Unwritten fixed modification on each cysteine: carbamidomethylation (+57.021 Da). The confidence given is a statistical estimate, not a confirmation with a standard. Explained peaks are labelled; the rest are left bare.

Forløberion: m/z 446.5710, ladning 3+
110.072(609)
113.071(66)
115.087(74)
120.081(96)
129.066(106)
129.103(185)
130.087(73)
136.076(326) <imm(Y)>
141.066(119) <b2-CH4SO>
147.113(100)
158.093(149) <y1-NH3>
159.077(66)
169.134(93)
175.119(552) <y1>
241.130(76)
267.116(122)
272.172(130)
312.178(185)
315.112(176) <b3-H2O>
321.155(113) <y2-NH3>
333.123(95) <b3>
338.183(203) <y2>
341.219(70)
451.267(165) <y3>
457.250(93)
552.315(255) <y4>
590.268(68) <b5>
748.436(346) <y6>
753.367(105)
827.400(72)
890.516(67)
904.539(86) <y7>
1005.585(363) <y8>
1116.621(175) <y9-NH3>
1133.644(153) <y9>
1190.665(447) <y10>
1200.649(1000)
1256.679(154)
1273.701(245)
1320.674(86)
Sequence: M(ox)GQTRPVTIYR
Probability correct: 0.99
Modifications: oxidation on M1 | Molecular formula: C57H96N18O17S | Error: -0.7 ppm | Explained intensity: 50% | Backbone bonds with an ion: 9 of 10 | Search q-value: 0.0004

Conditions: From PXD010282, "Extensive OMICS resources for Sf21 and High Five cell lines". The study covers Spodoptera frugiperda and Trichoplusia ni. Sample details: strain: Sf21; material: cells; extract: tryptic peptides, high pH reversed-phase prefractionated; method: MaxQuant Andromeda peak list, HCD FTMS. The proteins underwent trypsin digestion. These are deconvoluted peaks, so an ion of higher charge, the precursor included, can appear at its 1+ m/z.